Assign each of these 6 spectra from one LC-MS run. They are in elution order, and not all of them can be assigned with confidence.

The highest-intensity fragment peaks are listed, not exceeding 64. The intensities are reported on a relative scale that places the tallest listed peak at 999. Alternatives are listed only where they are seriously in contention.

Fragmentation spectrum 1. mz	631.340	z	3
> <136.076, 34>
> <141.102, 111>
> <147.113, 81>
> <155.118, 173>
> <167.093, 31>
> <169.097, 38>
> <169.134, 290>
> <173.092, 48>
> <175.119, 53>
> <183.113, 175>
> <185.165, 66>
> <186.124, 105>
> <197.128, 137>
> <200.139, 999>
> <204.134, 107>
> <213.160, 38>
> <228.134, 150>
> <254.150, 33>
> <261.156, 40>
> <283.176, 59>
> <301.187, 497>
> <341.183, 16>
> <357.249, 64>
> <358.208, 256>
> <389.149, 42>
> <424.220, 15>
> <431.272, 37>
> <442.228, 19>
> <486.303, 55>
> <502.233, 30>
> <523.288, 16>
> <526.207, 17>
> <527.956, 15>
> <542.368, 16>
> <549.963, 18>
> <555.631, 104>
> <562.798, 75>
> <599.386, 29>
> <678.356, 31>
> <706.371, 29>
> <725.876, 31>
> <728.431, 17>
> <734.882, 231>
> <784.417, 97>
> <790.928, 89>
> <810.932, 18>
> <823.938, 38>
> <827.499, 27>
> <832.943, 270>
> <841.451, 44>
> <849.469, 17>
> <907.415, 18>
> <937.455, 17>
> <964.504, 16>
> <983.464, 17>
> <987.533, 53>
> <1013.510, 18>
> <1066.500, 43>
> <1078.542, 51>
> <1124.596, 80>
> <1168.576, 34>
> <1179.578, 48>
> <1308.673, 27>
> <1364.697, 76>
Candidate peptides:
1. NIPVGSTVHC[Carbamidomethyl]VELK[Carbamidomethyl]PGK	65%
2. NIPVGSTVHC[Carbamidomethyl]VELKPGK[Carbamidomethyl]	10%
The fragments leave the site open.
Matched peaks (first sequence):
> <136.076, 34> [?]
> <141.102, 111> [?]
> <147.113, 81> [y1]
> <155.118, 173> [?]
> <167.093, 31> [?]
> <169.097, 38> [?]
> <169.134, 290> [internal PV-CO]
> <173.092, 48> [?]
> <175.119, 53> [?]
> <183.113, 175> [?]
> <185.165, 66> [?]
> <186.124, 105> [y2-H2O]
> <197.128, 137> [internal PV]
> <200.139, 999> [a2]
> <204.134, 107> [y2]
> <213.160, 38> [?]
> <228.134, 150> [b2]
> <254.150, 33> [internal PVG]
> <261.156, 40> [?]
> <283.176, 59> [y3-H2O]
> <301.187, 497> [y3]
> <341.183, 16> [internal PVGS]
> <357.249, 64> [?]
> <358.208, 256> [?]
> <389.149, 42> [internal C[Carbamidomethyl]VE]
> <424.220, 15> [?]
> <431.272, 37> [?]
> <442.228, 19> [internal PVGST]
> <486.303, 55> [y4]
> <502.233, 30> [internal C[Carbamidomethyl]VEL]
> <523.288, 16> [?]
> <526.207, 17> [internal HC[Carbamidomethyl]VE]
> <527.956, 15> [?]
> <542.368, 16> [?]
> <549.963, 18> [?]
> <555.631, 104> [y15^3+]
> <562.798, 75> [y9^2+]
> <599.386, 29> [y5]
> <678.356, 31> [?]
> <706.371, 29> [y12^2+]
> <725.876, 31> [y13-H2O^2+]
> <728.431, 17> [y6]
> <734.882, 231> [y13^2+]
> <784.417, 97> [y14^2+]
> <790.928, 89> [?]
> <810.932, 18> [?]
> <823.938, 38> [y15-H2O^2+]
> <827.499, 27> [y7]
> <832.943, 270> [y15^2+]
> <841.451, 44> [?]
> <849.469, 17> [?]
> <907.415, 18> [?]
> <937.455, 17> [?]
> <964.504, 16> [?]
> <983.464, 17> [?]
> <987.533, 53> [y8]
> <1013.510, 18> [?]
> <1066.500, 43> [?]
> <1078.542, 51> [?]
> <1124.596, 80> [y9]
> <1168.576, 34> [?]
> <1179.578, 48> [?]
> <1308.673, 27> [?]
> <1364.697, 76> [?]

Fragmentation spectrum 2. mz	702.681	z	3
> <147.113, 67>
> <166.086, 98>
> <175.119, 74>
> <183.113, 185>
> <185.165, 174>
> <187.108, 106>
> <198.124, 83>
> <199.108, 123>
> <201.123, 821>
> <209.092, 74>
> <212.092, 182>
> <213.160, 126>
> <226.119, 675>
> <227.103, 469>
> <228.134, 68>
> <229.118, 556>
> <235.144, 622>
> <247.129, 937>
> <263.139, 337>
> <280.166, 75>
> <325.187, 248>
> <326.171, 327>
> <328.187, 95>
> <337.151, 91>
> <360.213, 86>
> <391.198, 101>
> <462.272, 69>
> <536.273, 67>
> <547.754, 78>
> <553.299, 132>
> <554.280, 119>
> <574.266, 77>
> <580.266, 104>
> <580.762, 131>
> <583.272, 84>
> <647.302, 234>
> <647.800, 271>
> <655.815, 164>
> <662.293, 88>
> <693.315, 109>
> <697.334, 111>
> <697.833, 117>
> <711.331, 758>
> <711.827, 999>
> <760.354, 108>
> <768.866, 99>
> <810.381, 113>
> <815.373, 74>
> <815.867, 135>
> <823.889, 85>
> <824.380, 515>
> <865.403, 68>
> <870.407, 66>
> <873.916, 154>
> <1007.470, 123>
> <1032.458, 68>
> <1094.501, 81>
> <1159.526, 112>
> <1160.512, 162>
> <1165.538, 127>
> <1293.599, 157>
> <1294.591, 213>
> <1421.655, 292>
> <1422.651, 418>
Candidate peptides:
1. VYAGVEHNHSAQQ[Deamidated]PQVLDI	50%
2. VYAGVEHNHSAQQPQ[Deamidated]VLDI	40%
3. VYAGVEHNHSAQ[Deamidated]QPQVLDI	5%
The fragments leave the site open.
Matched peaks (first sequence):
> <147.113, 67> [?]
> <166.086, 98> [?]
> <175.119, 74> [?]
> <183.113, 185> [?]
> <185.165, 174> [internal VL-CO]
> <187.108, 106> [?]
> <198.124, 83> [internal PQ-CO]
> <199.108, 123> [internal Q[Deamidated]P-CO]
> <201.123, 821> [?]
> <209.092, 74> [?]
> <212.092, 182> [?]
> <213.160, 126> [internal VL]
> <226.119, 675> [internal PQ]
> <227.103, 469> [internal Q[Deamidated]P]
> <228.134, 68> [internal QV]
> <229.118, 556> [y2-H2O]
> <235.144, 622> [a2]
> <247.129, 937> [y2]
> <263.139, 337> [b2]
> <280.166, 75> [?]
> <325.187, 248> [internal PQV]
> <326.171, 327> [?]
> <328.187, 95> [internal VLD]
> <337.151, 91> [?]
> <360.213, 86> [y3]
> <391.198, 101> [b4]
> <462.272, 69> [?]
> <536.273, 67> [?]
> <547.754, 78> [b10^2+]
> <553.299, 132> [internal PQVLD]
> <554.280, 119> [?]
> <574.266, 77> [b11-H2O^2+]
> <580.266, 104> [?]
> <580.762, 131> [?]
> <583.272, 84> [b11^2+]
> <647.302, 234> [b12^2+]
> <647.800, 271> [b12^2+ M+1]
> <655.815, 164> [?]
> <662.293, 88> [?]
> <693.315, 109> [?]
> <697.334, 111> [?]
> <697.833, 117> [?]
> <711.331, 758> [?]
> <711.827, 999> [b13^2+]
> <760.354, 108> [b14^2+]
> <768.866, 99> [?]
> <810.381, 113> [?]
> <815.373, 74> [b15-H2O^2+]
> <815.867, 135> [b15-NH3^2+]
> <823.889, 85> [?]
> <824.380, 515> [b15^2+]
> <865.403, 68> [b16-NH3^2+]
> <870.407, 66> [b8]
> <873.916, 154> [b16^2+]
> <1007.470, 123> [b9]
> <1032.458, 68> [?]
> <1094.501, 81> [b10]
> <1159.526, 112> [?]
> <1160.512, 162> [?]
> <1165.538, 127> [b11]
> <1293.599, 157> [b12]
> <1294.591, 213> [b12 M+1]
> <1421.655, 292> [?]
> <1422.651, 418> [b13]

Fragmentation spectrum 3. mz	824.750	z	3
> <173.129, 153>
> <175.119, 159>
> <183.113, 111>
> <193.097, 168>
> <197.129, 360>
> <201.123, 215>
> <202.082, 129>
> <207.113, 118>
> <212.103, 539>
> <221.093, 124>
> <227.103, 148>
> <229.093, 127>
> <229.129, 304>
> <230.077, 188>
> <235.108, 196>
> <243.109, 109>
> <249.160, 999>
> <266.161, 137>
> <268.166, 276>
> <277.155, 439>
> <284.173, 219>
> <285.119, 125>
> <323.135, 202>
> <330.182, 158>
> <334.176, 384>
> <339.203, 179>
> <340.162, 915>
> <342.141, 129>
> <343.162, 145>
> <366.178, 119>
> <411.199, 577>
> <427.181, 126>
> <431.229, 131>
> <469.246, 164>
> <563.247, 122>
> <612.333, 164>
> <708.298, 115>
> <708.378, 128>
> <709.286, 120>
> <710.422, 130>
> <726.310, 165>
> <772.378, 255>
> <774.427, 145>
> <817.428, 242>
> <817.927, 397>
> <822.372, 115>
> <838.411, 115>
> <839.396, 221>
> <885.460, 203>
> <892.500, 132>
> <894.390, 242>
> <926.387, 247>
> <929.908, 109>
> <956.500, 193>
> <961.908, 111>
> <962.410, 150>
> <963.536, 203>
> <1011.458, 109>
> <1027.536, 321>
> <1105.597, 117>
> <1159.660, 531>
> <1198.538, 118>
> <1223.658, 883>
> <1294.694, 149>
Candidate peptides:
1. IYGYNN[Deamidated]IPNQAPVAALNM[Oxidation]NLHK	50%
2. IYGYN[Deamidated]NIPNQAPVAALNM[Oxidation]NLHK	45%
The fragments leave the site open.
Matched peaks (first sequence):
> <173.129, 153> [?]
> <175.119, 159> [?]
> <183.113, 111> [?]
> <193.097, 168> [?]
> <197.129, 360> [?]
> <201.123, 215> [?]
> <202.082, 129> [?]
> <207.113, 118> [?]
> <212.103, 539> [?]
> <221.093, 124> [?]
> <227.103, 148> [?]
> <229.093, 127> [?]
> <229.129, 304> [?]
> <230.077, 188> [?]
> <235.108, 196> [?]
> <243.109, 109> [?]
> <249.160, 999> [a2]
> <266.161, 137> [y2-H2O]
> <268.166, 276> [internal APV]
> <277.155, 439> [b2]
> <284.173, 219> [y2]
> <285.119, 125> [?]
> <323.135, 202> [?]
> <330.182, 158> [?]
> <334.176, 384> [b3]
> <339.203, 179> [internal APVA]
> <340.162, 915> [internal PNQ]
> <342.141, 129> [?]
> <343.162, 145> [internal NN[Deamidated]I]
> <366.178, 119> [?]
> <411.199, 577> [internal PNQA]
> <427.181, 126> [?]
> <431.229, 131> [?]
> <469.246, 164> [?]
> <563.247, 122> [?]
> <612.333, 164> [y11^2+]
> <708.298, 115> [b6-H2O]
> <708.378, 128> [y6-CH4SO]
> <709.286, 120> [b6-NH3]
> <710.422, 130> [?]
> <726.310, 165> [b6]
> <772.378, 255> [y6]
> <774.427, 145> [?]
> <817.428, 242> [y15^2+]
> <817.927, 397> [y15^2+ M+1]
> <822.372, 115> [b7-NH3]
> <838.411, 115> [?]
> <839.396, 221> [b7]
> <885.460, 203> [y7]
> <892.500, 132> [y8-CH4SO]
> <894.390, 242> [?]
> <926.387, 247> [?]
> <929.908, 109> [?]
> <956.500, 193> [y8]
> <961.908, 111> [?]
> <962.410, 150> [?]
> <963.536, 203> [y9-CH4SO]
> <1011.458, 109> [?]
> <1027.536, 321> [y9]
> <1105.597, 117> [?]
> <1159.660, 531> [y11-CH4SO]
> <1198.538, 118> [?]
> <1223.658, 883> [y11]
> <1294.694, 149> [y12]

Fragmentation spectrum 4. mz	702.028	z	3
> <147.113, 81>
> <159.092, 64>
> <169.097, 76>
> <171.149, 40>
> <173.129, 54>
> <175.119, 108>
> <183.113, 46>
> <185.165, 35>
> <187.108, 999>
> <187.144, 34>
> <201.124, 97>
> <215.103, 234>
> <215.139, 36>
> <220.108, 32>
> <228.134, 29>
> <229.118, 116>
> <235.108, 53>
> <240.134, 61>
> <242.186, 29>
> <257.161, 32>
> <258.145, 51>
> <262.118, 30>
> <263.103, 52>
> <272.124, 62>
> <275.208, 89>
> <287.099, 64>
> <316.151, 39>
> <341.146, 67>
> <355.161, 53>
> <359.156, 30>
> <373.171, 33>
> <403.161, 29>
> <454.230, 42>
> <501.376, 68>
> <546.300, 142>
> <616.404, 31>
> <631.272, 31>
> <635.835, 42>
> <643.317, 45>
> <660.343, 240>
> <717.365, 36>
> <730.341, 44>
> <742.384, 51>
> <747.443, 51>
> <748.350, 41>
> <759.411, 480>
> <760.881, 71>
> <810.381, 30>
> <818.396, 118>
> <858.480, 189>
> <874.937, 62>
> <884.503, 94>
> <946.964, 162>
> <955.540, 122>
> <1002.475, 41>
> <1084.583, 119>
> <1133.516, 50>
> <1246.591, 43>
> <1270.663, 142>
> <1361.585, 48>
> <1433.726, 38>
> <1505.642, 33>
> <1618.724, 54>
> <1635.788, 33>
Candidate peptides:
1. FN[Deamidated]GTVEVVDGNLVVNGNTVR	85%
Elemental formula: C90H146N26O32; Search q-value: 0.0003
Matched peaks:
> <147.113, 81> [?]
> <159.092, 64> [?]
> <169.097, 76> [?]
> <171.149, 40> [?]
> <173.129, 54> [?]
> <175.119, 108> [y1]
> <183.113, 46> [?]
> <185.165, 35> [?]
> <187.108, 999> [?]
> <187.144, 34> [?]
> <201.124, 97> [?]
> <215.103, 234> [?]
> <215.139, 36> [?]
> <220.108, 32> [?]
> <228.134, 29> [?]
> <229.118, 116> [?]
> <235.108, 53> [a2]
> <240.134, 61> [internal GTV-H2O]
> <242.186, 29> [?]
> <257.161, 32> [y2-NH3]
> <258.145, 51> [internal GTV]
> <262.118, 30> [?]
> <263.103, 52> [b2]
> <272.124, 62> [internal VDG]
> <275.208, 89> [?]
> <287.099, 64> [internal DGN]
> <316.151, 39> [?]
> <341.146, 67> [?]
> <355.161, 53> [?]
> <359.156, 30> [?]
> <373.171, 33> [internal N[Deamidated]GTV]
> <403.161, 29> [b4-H2O]
> <454.230, 42> [?]
> <501.376, 68> [?]
> <546.300, 142> [y5]
> <616.404, 31> [?]
> <631.272, 31> [b6-H2O]
> <635.835, 42> [?]
> <643.317, 45> [y6-NH3]
> <660.343, 240> [y6]
> <717.365, 36> [?]
> <730.341, 44> [b7-H2O]
> <742.384, 51> [y7-NH3]
> <747.443, 51> [?]
> <748.350, 41> [b7]
> <759.411, 480> [y7]
> <760.881, 71> [?]
> <810.381, 30> [?]
> <818.396, 118> [?]
> <858.480, 189> [y8]
> <874.937, 62> [?]
> <884.503, 94> [?]
> <946.964, 162> [?]
> <955.540, 122> [?]
> <1002.475, 41> [?]
> <1084.583, 119> [?]
> <1133.516, 50> [b11]
> <1246.591, 43> [b12]
> <1270.663, 142> [?]
> <1361.585, 48> [?]
> <1433.726, 38> [?]
> <1505.642, 33> [?]
> <1618.724, 54> [?]
> <1635.788, 33> [?]

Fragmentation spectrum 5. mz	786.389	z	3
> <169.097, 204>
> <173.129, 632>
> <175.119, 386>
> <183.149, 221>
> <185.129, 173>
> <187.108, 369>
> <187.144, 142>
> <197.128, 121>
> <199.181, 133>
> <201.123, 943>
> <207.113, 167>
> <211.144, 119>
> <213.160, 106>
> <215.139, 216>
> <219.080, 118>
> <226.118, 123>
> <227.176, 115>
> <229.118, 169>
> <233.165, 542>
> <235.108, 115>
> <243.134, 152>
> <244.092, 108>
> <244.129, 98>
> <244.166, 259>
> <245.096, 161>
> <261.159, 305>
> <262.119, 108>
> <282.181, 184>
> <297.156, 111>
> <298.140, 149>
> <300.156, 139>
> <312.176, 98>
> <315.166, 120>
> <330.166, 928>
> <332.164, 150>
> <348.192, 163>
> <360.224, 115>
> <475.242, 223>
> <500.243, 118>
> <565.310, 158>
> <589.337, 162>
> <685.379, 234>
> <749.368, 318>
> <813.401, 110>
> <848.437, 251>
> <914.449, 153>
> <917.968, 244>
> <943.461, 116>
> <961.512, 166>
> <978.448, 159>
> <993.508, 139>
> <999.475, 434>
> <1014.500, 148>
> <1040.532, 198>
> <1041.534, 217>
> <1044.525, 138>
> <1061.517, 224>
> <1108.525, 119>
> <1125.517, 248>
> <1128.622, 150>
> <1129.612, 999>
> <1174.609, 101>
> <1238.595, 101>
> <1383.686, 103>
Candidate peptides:
1. LFNSLEQN[Deamidated]GLIFGDM[Oxidation]AIYHR selected as M+2	55%
2. LFN[Deamidated]SLEQNGLIFGDM[Oxidation]AIYHR selected as M+2	15%
Matched peaks (first sequence):
> <169.097, 204> [?]
> <173.129, 632> [?]
> <175.119, 386> [y1]
> <183.149, 221> [?]
> <185.129, 173> [?]
> <187.108, 369> [?]
> <187.144, 142> [?]
> <197.128, 121> [?]
> <199.181, 133> [?]
> <201.123, 943> [?]
> <207.113, 167> [?]
> <211.144, 119> [?]
> <213.160, 106> [?]
> <215.139, 216> [?]
> <219.080, 118> [?]
> <226.118, 123> [?]
> <227.176, 115> [?]
> <229.118, 169> [?]
> <233.165, 542> [a2]
> <235.108, 115> [?]
> <243.134, 152> [?]
> <244.092, 108> [?]
> <244.129, 98> [?]
> <244.166, 259> [?]
> <245.096, 161> [?]
> <261.159, 305> [b2]
> <262.119, 108> [?]
> <282.181, 184> [?]
> <297.156, 111> [?]
> <298.140, 149> [?]
> <300.156, 139> [?]
> <312.176, 98> [y2]
> <315.166, 120> [?]
> <330.166, 928> [?]
> <332.164, 150> [?]
> <348.192, 163> [?]
> <360.224, 115> [?]
> <475.242, 223> [y3]
> <500.243, 118> [?]
> <565.310, 158> [?]
> <589.337, 162> [?]
> <685.379, 234> [?]
> <749.368, 318> [?]
> <813.401, 110> [?]
> <848.437, 251> [?]
> <914.449, 153> [y8-CH4SO]
> <917.968, 244> [?]
> <943.461, 116> [?]
> <961.512, 166> [?]
> <978.448, 159> [y8]
> <993.508, 139> [?]
> <999.475, 434> [?]
> <1014.500, 148> [?]
> <1040.532, 198> [?]
> <1041.534, 217> [?]
> <1044.525, 138> [?]
> <1061.517, 224> [y9-CH4SO]
> <1108.525, 119> [?]
> <1125.517, 248> [y9]
> <1128.622, 150> [?]
> <1129.612, 999> [?]
> <1174.609, 101> [?]
> <1238.595, 101> [y10]
> <1383.686, 103> [?]

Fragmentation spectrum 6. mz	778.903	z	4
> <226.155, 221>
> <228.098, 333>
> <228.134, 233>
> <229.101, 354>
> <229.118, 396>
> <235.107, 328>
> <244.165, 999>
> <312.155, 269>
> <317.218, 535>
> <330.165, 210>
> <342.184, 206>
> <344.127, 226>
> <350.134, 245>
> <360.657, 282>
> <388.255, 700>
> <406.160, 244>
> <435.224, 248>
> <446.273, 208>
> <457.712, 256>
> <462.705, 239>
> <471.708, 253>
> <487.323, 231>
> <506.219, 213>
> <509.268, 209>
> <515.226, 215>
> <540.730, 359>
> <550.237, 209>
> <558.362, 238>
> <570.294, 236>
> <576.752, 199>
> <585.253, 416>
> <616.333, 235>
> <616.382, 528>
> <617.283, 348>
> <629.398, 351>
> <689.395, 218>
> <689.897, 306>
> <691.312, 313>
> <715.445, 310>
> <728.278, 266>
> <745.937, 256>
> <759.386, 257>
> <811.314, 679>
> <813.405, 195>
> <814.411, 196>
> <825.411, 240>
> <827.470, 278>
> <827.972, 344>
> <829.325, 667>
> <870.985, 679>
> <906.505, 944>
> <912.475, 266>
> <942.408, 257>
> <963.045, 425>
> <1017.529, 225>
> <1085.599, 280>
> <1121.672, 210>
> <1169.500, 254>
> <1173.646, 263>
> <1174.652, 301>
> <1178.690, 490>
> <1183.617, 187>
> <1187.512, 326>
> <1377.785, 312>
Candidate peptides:
1. NTHGTGC[Carbamidomethyl]TLSSAIASYLAQGHELLAAVALGK selected as M+1	99%
Elemental formula: C134H219N39O44S; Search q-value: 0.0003
Matched peaks:
> <226.155, 221> [?]
> <228.098, 333> [?]
> <228.134, 233> [?]
> <229.101, 354> [?]
> <229.118, 396> [?]
> <235.107, 328> [?]
> <244.165, 999> [y5^2+]
> <312.155, 269> [?]
> <317.218, 535> [y3]
> <330.165, 210> [?]
> <342.184, 206> [?]
> <344.127, 226> [?]
> <350.134, 245> [?]
> <360.657, 282> [?]
> <388.255, 700> [y4]
> <406.160, 244> [b8-H2O^2+]
> <435.224, 248> [internal IASY]
> <446.273, 208> [?]
> <457.712, 256> [?]
> <462.705, 239> [b9-H2O^2+]
> <471.708, 253> [b9^2+]
> <487.323, 231> [y5]
> <506.219, 213> [b10-H2O^2+]
> <509.268, 209> [?]
> <515.226, 215> [b10^2+]
> <540.730, 359> [?]
> <550.237, 209> [b6-H2O]
> <558.362, 238> [y6]
> <570.294, 236> [?]
> <576.752, 199> [?]
> <585.253, 416> [b12-H2O^2+]
> <616.333, 235> [?]
> <616.382, 528> [?]
> <617.283, 348> [?]
> <629.398, 351> [y7]
> <689.395, 218> [y14^2+]
> <689.897, 306> [y14^2+ M+1]
> <691.312, 313> [?]
> <715.445, 310> [?]
> <728.278, 266> [b7]
> <745.937, 256> [y15^2+]
> <759.386, 257> [?]
> <811.314, 679> [b8-H2O]
> <813.405, 195> [?]
> <814.411, 196> [?]
> <825.411, 240> [?]
> <827.470, 278> [y16^2+]
> <827.972, 344> [y16^2+ M+1]
> <829.325, 667> [b8]
> <870.985, 679> [y17^2+]
> <906.505, 944> [y18^2+]
> <912.475, 266> [?]
> <942.408, 257> [b9]
> <963.045, 425> [y19^2+]
> <1017.529, 225> [?]
> <1085.599, 280> [y22^2+]
> <1121.672, 210> [y11]
> <1169.500, 254> [b12-H2O]
> <1173.646, 263> [?]
> <1174.652, 301> [?]
> <1178.690, 490> [y12]
> <1183.617, 187> [?]
> <1187.512, 326> [b12]
> <1377.785, 312> [y14]

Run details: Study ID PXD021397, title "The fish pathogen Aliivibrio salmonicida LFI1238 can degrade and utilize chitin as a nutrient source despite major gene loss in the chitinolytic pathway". The sample was prepared from Aliivibrio salmonicida LFI1238. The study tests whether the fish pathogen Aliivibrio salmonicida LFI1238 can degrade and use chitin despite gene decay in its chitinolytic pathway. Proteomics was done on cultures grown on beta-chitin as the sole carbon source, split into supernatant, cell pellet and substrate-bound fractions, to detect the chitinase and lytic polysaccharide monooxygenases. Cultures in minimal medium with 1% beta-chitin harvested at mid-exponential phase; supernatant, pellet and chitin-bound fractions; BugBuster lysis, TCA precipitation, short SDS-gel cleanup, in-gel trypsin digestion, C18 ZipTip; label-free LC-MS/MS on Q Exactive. The proteins had been digested by trypsin. The fragmentation method was HCD, and the measurements were made on Q Exactive.